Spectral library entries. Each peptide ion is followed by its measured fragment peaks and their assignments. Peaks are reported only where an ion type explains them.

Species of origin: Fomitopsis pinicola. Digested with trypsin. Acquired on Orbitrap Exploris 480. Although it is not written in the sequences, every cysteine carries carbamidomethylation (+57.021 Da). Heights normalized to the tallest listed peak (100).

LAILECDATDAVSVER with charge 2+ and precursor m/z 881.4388
	157.134,20 "a2"
	175.119,28 "y1"
	185.128,73 "b2"
	215.139,14 "int. LE-CO"
	227.176,22 "int. IL"
	243.135,15 "int. LE"
	298.212,59 "b3"
	427.256,13 "int. AILE"
	490.266,49 "y4"
	660.371,33 "y6"
	775.399,13 "y7"
	876.444,45 "y8"
	947.473,40 "y9"
	1062.497,51 "y10"
	1205.525,13 "y11-NH3"
	1222.546,97 "y11"
	1333.567,18 "y12-H2O"
	1351.578,100 "y12"
	1464.662,57 "y13"
ID confidence: 99%